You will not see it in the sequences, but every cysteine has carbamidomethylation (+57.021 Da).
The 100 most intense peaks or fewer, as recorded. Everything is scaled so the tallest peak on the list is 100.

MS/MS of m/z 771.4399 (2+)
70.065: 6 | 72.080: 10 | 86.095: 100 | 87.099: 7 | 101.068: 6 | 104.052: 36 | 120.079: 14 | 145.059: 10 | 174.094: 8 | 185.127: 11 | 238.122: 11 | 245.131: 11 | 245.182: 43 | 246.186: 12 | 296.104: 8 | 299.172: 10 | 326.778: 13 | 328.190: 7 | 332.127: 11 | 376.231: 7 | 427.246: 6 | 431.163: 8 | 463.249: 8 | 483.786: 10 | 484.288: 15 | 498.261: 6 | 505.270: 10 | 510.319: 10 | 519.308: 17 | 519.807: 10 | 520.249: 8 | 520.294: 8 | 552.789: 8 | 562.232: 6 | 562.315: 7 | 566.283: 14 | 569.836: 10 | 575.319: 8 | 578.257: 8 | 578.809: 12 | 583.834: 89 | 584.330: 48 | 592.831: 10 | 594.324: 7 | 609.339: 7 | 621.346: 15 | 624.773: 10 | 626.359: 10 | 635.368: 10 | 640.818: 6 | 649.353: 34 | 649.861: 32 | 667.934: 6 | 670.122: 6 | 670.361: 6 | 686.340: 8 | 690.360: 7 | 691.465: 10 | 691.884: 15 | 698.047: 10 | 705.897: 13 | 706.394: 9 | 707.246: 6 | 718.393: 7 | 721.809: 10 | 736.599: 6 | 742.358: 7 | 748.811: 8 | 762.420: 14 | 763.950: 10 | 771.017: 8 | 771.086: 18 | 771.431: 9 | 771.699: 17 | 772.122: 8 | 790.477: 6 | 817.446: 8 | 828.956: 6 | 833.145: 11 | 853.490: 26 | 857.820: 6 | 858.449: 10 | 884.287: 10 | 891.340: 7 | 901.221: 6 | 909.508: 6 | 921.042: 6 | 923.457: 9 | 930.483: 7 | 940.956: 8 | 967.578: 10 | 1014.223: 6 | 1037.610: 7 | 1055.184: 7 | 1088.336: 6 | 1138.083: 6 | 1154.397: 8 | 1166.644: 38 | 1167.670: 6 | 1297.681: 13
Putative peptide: KGAALNAVQIAEMLL [0.99]
Modified residues: none
Chemical formula: C68H120N18O20S
Share of listed intensity explained: 53%
Bonds covered: 8 of 14
Protein: aspartate-semialdehyde dehydrogenase (L484_005522, W9R0S2)
Location: 362-376
Order not fixed by the main ion series: K1-A7
Fragment assignments:
* 72.080 = immonium V
* 86.095 = immonium L/I
* 87.099 = immonium L/I 13C
* 104.052 = immonium M
* 185.127 = internal-AL
* 245.131 = internal-ML
* 245.182 = y(2)
* 246.186 = y(2) 13C
* 299.172 = internal-ALN
* 332.127 = internal-AEM
* 376.231 = y(3)
* 427.246 = b(9)^2
* 483.786 = b(10)^2
* 505.270 = y(4)
* 519.308 = b(11)^2
* 519.807 = b(11)^2 13C
* 575.319 = b(12)-NH3^2
* 583.834 = b(12)^2
* 584.330 = b(12)^2 13C
* 609.339 = b(7)-NH3
* 626.359 = b(7)
* 649.353 = b(13)^2
* 649.861 = b(13)^2 13C
* 705.897 = b(14)^2
* 706.394 = b(14)^2 13C
* 762.420 = parent-H2O^2
* 817.446 = y(7)
* 853.490 = b(9)
* 1037.610 = b(11)
* 1166.644 = b(12)
* 1297.681 = b(13)

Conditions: The origin of the sample is Morus alba. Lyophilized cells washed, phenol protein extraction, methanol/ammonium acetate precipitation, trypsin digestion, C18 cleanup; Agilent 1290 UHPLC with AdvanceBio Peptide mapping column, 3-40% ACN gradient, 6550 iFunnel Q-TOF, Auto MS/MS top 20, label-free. Sample details: material: suspension culture cells; extract: total protein, phenol extraction, tryptic digest. Protease: trypsin. How were the spectra acquired? On 6550 iFunnel Q-TOF LC/MS, using CID.